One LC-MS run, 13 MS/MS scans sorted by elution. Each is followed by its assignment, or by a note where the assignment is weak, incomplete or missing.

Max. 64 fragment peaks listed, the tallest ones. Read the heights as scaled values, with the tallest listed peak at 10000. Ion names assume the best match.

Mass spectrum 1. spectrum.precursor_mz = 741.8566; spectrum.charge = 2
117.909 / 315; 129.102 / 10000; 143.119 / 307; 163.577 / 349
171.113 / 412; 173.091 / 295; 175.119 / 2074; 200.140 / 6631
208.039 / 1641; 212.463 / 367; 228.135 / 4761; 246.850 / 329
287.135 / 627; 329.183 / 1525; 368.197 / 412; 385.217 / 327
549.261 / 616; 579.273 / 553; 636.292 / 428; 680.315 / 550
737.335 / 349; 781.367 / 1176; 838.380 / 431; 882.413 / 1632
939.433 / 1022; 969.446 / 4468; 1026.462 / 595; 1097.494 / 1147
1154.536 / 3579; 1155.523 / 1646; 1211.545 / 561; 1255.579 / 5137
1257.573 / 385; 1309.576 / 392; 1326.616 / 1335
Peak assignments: -
Candidate: unidentified
Precursor neutral mass: 1481.699 Da

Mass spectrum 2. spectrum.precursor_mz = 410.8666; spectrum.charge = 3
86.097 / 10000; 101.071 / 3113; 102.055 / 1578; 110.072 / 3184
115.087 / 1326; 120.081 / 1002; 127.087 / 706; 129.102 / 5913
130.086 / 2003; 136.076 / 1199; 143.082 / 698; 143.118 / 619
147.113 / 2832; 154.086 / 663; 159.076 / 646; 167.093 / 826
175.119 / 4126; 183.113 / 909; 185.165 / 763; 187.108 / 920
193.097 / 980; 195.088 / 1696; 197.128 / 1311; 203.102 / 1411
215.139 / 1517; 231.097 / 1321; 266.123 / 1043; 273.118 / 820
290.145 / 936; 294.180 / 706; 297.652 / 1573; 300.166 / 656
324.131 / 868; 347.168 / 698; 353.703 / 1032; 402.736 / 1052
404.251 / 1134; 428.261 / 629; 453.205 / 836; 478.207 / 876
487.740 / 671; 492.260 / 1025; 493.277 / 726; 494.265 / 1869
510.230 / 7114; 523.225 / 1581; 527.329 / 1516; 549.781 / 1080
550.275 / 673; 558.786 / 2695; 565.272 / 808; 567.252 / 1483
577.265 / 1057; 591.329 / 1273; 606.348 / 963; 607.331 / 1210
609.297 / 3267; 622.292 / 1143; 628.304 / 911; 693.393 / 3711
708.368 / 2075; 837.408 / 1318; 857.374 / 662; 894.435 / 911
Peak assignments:
  510.230 y4
  175.119 y1
  609.297 y5
  110.072 imm H
  101.071 a1
  708.368 y6
  523.225 b5
  102.055 imm E
  837.408 y7
  136.076 imm Y
  622.292 b6
  266.123 internal-AGH
  290.145 y2
  324.131 internal-GHE
  453.205 y3
  273.118 y2-17
  487.740 y8^2
Candidate: [Carbamidomethyl]-AAGHEVVGYDR [50%]; or AAGH[Carbamidomethyl]EVVGYDR [20%]
Localization is not certain.
Precursor neutral mass: 1229.578 Da

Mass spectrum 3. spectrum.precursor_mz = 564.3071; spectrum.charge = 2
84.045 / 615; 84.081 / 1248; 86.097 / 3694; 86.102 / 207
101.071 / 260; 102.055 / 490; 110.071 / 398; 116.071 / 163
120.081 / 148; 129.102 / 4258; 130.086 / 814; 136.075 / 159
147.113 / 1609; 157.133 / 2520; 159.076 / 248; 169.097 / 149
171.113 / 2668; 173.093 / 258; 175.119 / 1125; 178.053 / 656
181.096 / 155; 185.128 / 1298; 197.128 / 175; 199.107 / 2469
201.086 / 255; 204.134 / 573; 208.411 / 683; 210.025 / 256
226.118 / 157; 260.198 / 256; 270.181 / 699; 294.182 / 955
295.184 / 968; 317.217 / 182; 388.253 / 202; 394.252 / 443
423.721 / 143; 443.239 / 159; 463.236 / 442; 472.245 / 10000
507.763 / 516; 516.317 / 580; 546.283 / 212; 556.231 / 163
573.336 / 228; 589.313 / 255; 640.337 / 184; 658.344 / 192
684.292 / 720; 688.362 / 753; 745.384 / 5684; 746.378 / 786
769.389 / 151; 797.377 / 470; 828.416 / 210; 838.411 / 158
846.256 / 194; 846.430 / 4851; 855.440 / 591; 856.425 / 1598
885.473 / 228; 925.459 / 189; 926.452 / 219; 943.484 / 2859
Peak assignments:
  472.245 y9^2
  745.384 y7
  846.430 y8
  129.102 y1-18
  86.097 imm L/I
  943.484 y9
  171.113 internal-PT-28
  157.133 a2
  199.107 internal-PT
  147.113 y1
  185.128 b2
  84.081 imm K-17
  130.086 y1-17
  688.362 y6
  84.045 imm Q-17
  516.317 y5
  507.763 y10^2
  463.236 y9-18^2
  101.071 imm Q
  260.198 y2
  159.076 internal-TG
  926.452 y9-17
  828.416 y8-18
  388.253 y3
  181.096 internal-PT-18
  169.097 internal-AP
  423.721 y8^2
Candidate: LAPTGD[Carbamidomethyl]GAQIK [60%]
Precursor neutral mass: 1126.600 Da

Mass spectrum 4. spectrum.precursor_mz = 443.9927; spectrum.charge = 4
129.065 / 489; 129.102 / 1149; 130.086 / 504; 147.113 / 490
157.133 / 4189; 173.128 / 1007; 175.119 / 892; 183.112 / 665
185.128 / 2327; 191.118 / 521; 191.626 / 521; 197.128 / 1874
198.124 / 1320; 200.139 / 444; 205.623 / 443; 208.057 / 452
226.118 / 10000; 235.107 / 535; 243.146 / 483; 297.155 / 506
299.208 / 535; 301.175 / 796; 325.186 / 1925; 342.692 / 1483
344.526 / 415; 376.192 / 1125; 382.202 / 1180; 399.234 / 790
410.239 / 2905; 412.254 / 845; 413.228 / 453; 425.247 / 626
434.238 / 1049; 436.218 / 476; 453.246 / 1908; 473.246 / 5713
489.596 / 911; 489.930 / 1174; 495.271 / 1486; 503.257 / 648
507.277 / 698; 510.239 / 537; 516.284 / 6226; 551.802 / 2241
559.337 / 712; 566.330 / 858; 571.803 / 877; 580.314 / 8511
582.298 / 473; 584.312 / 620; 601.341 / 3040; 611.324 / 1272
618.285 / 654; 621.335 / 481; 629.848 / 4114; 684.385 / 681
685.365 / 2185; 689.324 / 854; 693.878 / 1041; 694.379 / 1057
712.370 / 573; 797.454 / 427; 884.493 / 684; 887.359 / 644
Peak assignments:
  473.246 y5
  157.133 a2
  601.341 y6
  410.239 b4
  185.128 b2
  325.186 internal-PQV
  453.246 internal-PQVGA
  376.192 y4
  175.119 y1
  566.330 b6
  301.175 y6^2
  584.312 y6-17
  297.155 internal-APQ
Candidate: LAPQVGAFSLM[Carbamidomethyl]KPSGGR [70%]
Precursor neutral mass: 1771.942 Da

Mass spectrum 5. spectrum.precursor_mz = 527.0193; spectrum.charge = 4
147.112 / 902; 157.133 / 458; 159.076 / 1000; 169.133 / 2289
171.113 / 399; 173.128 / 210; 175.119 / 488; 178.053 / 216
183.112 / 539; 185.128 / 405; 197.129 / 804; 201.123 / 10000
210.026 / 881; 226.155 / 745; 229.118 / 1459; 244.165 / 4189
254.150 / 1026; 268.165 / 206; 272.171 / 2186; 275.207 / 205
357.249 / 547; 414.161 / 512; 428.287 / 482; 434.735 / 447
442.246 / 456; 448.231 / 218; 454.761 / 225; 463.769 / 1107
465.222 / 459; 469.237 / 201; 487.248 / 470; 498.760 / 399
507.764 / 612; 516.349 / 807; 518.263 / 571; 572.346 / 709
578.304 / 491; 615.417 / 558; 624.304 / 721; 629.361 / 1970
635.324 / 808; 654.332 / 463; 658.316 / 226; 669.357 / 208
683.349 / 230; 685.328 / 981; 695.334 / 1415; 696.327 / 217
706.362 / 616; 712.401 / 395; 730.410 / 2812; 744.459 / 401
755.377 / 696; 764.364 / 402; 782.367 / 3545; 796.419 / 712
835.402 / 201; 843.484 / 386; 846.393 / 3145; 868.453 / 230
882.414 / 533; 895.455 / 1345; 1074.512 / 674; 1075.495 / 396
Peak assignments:
  201.123 a2
  244.165 y2
  730.410 y8
  629.361 y7
  229.118 b2
  463.769 y10-18^2
  159.076 internal-GT
  147.112 y1
  226.155 y2-18
  572.346 y6
  357.249 y3
  428.287 y4
  157.133 internal-AL-28
  185.128 internal-AL
  171.113 internal-LG
  712.401 y8-18
  843.484 y9
Candidate: DLGTNKE[Carbamidomethyl]QSMTITGGSALPK [15%]; or DLGTNKEQSM[Carbamidomethyl]TITGGSALPK [10%]; or [Carbamidomethyl]-DLGTNKEQSMTITGGSALPK [5%]
Localization is not certain.
Precursor neutral mass: 2104.048 Da

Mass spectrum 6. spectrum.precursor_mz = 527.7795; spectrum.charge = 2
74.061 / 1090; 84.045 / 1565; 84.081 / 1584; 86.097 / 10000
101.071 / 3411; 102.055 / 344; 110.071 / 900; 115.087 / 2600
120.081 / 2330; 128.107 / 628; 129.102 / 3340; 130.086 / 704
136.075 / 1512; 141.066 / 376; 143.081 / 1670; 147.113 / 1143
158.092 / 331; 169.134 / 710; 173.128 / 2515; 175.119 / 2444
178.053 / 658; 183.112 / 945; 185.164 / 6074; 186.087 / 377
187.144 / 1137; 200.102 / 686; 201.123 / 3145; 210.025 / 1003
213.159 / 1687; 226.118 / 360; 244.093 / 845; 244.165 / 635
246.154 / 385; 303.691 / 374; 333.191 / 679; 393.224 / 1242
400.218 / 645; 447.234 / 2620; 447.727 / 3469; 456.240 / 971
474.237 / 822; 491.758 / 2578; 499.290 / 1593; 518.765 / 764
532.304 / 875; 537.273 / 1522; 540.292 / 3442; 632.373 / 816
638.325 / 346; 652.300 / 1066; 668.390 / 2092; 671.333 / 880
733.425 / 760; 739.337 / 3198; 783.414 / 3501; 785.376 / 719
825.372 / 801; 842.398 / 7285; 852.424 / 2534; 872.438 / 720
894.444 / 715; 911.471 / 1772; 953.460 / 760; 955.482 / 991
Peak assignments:
  783.414 y6
  447.727 y7-17^2
  540.292 y4
  101.071 imm Q
  447.234 y7-18^2
  115.087 a2
  491.758 y8^2
  175.119 y1
  120.081 imm F
  668.390 y5
  911.471 y7
  143.081 b2
  84.081 imm K-17
  84.045 imm Q-17
  393.224 y3
  456.240 y7^2
  518.765 prec-17^2
  894.444 y7-17
  246.154 y2
  158.092 y1-17
Candidate: AAQDKFFAR at M+1 [99%]
Modifications: none | Chemical formula: C48H72N14O13 | Intensity explained: 37% | Source protein: DNA repair ATPase (RAM_12125, A0A9R0NUP5) | Precursor neutral mass: 1053.544 Da (M+1 peak)

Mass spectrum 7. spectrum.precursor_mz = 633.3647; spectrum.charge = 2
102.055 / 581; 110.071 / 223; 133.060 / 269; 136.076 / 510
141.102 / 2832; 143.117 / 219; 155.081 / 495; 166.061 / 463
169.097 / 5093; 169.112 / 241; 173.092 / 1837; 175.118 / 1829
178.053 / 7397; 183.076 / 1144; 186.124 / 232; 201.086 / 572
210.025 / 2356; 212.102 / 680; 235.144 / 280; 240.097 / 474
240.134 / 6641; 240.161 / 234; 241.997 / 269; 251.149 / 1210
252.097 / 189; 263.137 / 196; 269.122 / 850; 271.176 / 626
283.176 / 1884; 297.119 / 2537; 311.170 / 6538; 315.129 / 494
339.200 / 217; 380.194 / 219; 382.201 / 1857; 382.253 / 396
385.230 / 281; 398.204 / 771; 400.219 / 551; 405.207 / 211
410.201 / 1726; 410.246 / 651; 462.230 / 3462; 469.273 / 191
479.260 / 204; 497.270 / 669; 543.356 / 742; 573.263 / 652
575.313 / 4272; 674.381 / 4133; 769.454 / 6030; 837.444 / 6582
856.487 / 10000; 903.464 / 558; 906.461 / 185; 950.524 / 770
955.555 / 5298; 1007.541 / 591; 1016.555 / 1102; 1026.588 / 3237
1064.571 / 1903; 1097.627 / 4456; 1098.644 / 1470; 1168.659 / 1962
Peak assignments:
  856.487 y8
  240.134 b3
  311.170 b4
  769.454 y7
  955.555 y9
  169.097 b2
  1097.627 y11
  1026.588 y10
  141.102 a2
  1168.659 y12
  283.176 a4
  175.118 y1
  543.356 y5
  497.270 b6
  271.176 y2-17
  102.055 imm E
  385.230 y7^2
  479.260 b6-18
  469.273 y9-18^2
Candidate: PAAAVSPELAALR [99%]
Modifications: none | Chemical formula: C56H96N16O17 | Intensity explained: 52% | Source protein: Dihydrolipoamide acetyltransferase component of pyruvate dehydrogenase complex (RAM_11045, A0A9R0NU52) | Precursor neutral mass: 1264.715 Da

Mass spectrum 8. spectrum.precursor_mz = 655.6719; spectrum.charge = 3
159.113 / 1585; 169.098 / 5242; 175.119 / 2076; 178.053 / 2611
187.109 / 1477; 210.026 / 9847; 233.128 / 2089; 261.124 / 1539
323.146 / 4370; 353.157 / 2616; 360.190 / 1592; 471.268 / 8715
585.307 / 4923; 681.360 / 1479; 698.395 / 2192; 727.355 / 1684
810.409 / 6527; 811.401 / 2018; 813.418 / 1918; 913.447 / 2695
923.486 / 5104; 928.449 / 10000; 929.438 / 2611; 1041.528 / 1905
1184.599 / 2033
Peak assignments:
  928.449 y8
  471.268 y4
  810.409 b9
  169.098 internal-PA
  923.486 b10
  585.307 y5
  698.395 y6
  233.128 b6-17^2
  175.119 y1
  813.418 y7
  1041.528 y9
  681.360 b8
Candidate: KPAAGGQAELLDDLNPAQR at M+1 [90%]
Modifications: none | Chemical formula: C83H138N26O29 | Intensity explained: 59% | Source protein: ATP-dependent DNA helicase (RAM_04075, A0A9R0NRL6) | Precursor neutral mass: 1963.994 Da (M+1 peak)

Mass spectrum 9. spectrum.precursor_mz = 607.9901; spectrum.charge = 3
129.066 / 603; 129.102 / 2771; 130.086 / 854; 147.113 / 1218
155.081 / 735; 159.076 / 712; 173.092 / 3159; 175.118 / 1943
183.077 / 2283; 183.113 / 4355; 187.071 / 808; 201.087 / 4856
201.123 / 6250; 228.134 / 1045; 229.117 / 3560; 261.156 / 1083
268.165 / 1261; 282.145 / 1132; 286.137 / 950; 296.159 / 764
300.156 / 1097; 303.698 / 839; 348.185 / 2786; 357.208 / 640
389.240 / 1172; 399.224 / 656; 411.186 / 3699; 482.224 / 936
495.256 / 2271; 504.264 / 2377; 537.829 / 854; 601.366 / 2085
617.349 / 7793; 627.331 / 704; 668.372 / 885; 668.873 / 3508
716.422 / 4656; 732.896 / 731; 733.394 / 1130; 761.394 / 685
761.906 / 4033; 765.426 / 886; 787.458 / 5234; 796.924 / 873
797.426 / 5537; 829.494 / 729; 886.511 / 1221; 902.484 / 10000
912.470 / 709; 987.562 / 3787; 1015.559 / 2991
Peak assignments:
  201.123 a2
  797.426 y15^2 M+1
  229.117 b2
  668.873 y12^2 M+1
  348.185 y4
  129.102 y1-18
  495.256 y5
  147.113 y1
  282.145 b3-18
  733.394 y13^2 M+1
  300.156 b3
  261.156 y3
  228.134 internal-VAG
  668.372 y12^2
  796.924 y15^2
  130.086 y1-17
  296.159 y6-17^2
  732.896 y13^2
Candidate: EVAGEFDRPVILFSGGK at M+1 [99%]
Modifications: none | Chemical formula: C83H129N21O25 | Intensity explained: 32% | Source protein: Sulfate adenylyltransferase subunit 2 (RAM_34165, A0A9R0P336) | Precursor neutral mass: 1820.948 Da (M+1 peak)

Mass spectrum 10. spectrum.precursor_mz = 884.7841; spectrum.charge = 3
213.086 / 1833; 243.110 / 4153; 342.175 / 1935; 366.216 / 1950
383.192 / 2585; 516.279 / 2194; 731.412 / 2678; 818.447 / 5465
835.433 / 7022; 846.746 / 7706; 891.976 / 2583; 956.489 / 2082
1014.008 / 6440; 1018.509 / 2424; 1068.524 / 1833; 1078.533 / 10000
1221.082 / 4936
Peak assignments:
  1078.533 y22^2
  846.746 y26^3
  835.433 y18^2
  1014.008 y21^2
  1221.082 y25^2
  383.192 b4
  891.976 y19^2
  956.489 y20^2
  213.086 internal-PD
  1068.524 b21^2
Candidate: LPDGIEDEIEAGVSADAVRPTGAGVGR at M+1 [90%]
Modifications: none | Chemical formula: C111H183N33O42 | Intensity explained: 69% | Source protein: Phosphoglucosamine mutase (glmM, A0A9R0NRE6) | Precursor neutral mass: 2651.330 Da (M+1 peak)

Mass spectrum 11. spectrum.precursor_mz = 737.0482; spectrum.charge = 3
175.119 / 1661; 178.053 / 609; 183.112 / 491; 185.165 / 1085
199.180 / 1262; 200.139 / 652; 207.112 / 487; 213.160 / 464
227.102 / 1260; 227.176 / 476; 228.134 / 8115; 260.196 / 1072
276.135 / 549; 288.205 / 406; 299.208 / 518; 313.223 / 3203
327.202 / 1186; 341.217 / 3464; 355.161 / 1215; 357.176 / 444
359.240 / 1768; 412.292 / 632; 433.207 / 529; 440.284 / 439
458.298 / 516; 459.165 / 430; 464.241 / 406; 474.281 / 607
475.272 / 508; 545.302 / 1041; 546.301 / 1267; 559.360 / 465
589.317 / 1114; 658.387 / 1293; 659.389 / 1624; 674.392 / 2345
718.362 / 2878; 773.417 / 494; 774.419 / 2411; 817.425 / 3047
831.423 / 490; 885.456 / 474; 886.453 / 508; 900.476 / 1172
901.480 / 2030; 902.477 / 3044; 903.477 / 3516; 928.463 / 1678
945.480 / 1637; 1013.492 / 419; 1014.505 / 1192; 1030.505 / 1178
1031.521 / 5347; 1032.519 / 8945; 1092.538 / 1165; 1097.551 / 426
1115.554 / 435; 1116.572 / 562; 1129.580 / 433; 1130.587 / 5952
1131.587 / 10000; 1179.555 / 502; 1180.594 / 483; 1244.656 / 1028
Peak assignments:
  1031.521 y18-17^2
  817.425 y7
  902.477 b8 M+2
  718.362 y6
  674.392 b6
  901.480 b8 M+1
  928.463 y8-17
  945.480 y8
  355.161 internal-PEQ
  900.476 b8
  1092.538 y9
  589.317 y5
  260.196 y2
  1244.656 b11-18
  412.292 b4
  433.207 internal-LGFD
  559.360 b5
  357.176 internal-QVE
  1115.554 b10
  1097.551 b10-18
  464.241 y8-18^2
Candidate: KILGFDPEQSFQVEDDVLK at M+2 [99%]
Modifications: none | Chemical formula: C100H155N23O33 | Intensity explained: 31% | Source protein: Transketolase (RAM_14275, A0A9R0NVE1) | Precursor neutral mass: 2208.123 Da (M+2 peak)

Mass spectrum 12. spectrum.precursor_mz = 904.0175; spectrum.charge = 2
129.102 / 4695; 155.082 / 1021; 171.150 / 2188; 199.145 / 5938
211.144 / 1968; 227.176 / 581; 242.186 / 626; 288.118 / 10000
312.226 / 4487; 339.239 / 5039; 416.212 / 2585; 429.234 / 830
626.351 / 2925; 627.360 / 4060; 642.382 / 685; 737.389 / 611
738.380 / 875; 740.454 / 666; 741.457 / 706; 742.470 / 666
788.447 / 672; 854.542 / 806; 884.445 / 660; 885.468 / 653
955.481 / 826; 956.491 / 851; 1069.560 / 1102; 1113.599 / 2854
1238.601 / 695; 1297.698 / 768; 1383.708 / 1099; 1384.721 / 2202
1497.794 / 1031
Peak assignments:
  288.118 y3
  199.145 b2
  339.239 internal-PLK
  312.226 b3
  627.360 b6
  626.351 y6
  416.212 y4
  171.150 a2
  211.144 internal-PL
  155.082 internal-PG
  429.234 internal-LLSD
  740.454 b7
  242.186 internal-LK
  737.389 y7-17
  227.176 internal-LL
Candidate: VVLLSDLLAEQPLKPGD [90%]
Modifications: none | Chemical formula: C82H139N19O26 | Intensity explained: 67% | Source protein: AAA ATPase forming ring-shaped complexes (arc, A0A9R0NZF4) | Precursor neutral mass: 1806.020 Da

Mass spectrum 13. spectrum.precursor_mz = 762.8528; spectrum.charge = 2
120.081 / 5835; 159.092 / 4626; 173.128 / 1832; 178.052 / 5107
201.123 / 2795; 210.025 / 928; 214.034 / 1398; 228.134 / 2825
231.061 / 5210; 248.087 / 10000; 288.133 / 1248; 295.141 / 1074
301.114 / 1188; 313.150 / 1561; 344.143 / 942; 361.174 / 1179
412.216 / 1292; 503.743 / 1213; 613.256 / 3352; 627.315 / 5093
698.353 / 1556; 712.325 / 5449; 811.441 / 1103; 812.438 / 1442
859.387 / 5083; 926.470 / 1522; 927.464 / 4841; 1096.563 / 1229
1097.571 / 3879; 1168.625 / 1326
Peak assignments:
  248.087 y2
  120.081 imm F
  712.325 b8
  231.061 y2-17
  859.387 b9
  613.256 b7
  228.134 internal-LN
  201.123 internal-SL
  173.128 internal-SL-28
  313.150 internal-PGSA
  412.216 internal-PGSAV
  301.114 b3
  361.174 y3
  295.141 internal-FF
  344.143 y3-17
Candidate: QGDPGSAVFFASLND [90%]
Modifications: none | Chemical formula: C67H97N17O24 | Intensity explained: 58% | Source protein: Protein translocase subunit SecA (secA, A0A9R0NSB5) | Precursor neutral mass: 1523.691 Da

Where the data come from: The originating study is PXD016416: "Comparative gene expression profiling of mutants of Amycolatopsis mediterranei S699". Sampled organism(s): Amycolatopsis mediterranei S699. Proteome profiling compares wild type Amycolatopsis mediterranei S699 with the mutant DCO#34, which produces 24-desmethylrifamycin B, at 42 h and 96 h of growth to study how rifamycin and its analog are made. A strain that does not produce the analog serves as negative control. Proteins were cut into peptides with trypsin. Data acquired on Q Exactive.